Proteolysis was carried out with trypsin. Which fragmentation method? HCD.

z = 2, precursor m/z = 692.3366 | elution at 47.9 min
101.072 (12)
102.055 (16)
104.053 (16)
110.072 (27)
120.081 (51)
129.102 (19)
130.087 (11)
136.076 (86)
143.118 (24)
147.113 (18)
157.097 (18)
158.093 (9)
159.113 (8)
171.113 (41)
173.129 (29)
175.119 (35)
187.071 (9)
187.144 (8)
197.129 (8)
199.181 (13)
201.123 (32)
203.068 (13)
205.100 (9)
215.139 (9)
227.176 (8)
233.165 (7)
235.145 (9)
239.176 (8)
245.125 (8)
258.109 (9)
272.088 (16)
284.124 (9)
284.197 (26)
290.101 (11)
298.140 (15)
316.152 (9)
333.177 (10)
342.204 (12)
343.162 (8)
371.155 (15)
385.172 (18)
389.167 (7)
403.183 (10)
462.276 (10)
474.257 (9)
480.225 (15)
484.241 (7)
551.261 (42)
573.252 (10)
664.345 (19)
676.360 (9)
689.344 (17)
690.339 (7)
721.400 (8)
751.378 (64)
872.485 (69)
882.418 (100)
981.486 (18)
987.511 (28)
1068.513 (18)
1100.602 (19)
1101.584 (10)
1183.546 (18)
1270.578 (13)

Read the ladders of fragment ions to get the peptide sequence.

The precursor is at m/z 692.3366, its charge is 2+, and its neutral mass is 1382.659 Da.

y ladder from the C-terminus, baseline water + proton = 19.018:
y1 175.119: +156.101 = R
y? 480.225: +305.106 = an open gap
y? 551.261: +71.036 = A
y? 664.345: +113.084 = L/I
y? 751.378: +87.033 = S
y? 882.418: +131.040 = M
y? 981.486: +99.068 = V
y? 1068.513: +87.027 = S
y? 1183.546: +115.033 = D
y? 1270.578: +87.032 = S
What remains between the final y ion and the whole peptide (MH+)? 113.09 = L/I

Take a proton (1.007) as the start and read the b series from the N-terminus:
b2 201.123: +200.116 = possibly L/I + S, or T + V (order not shown)
b3 316.152: +115.029 = D
b4 403.183: +87.031 = S

The steps fix LSDSVMSLA[305.106 Da]R, where a mass stands for residues that they leave open. I and L are not distinguished.

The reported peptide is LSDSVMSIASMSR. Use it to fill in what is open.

SMS weighs 305.105, for the gap of 305.106.
Calculated mass 1382.653 Da; observed 1382.659 Da.

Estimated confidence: near certain, 99%
Assigned peaks:
- y8, 882.418
- y7, 751.378
- y5, 551.261
- y1, 175.119
- b2, 201.123
- a2, 173.129
- y6, 664.345
- b4-H2O, 385.172
- y10, 1068.513
- y11, 1183.546
- y9, 981.486
- imm. M, 104.053
- int. SDS-H2O, 272.088
- b3-H2O, 298.140
- y4, 480.225
- y12, 1270.578
- int. SDS, 290.101
- b4, 403.183
- b3, 316.152
- y1-NH3, 158.093
- y2-NH3, 245.125
- int. SDSV, 389.167
- b5-H2O, 484.241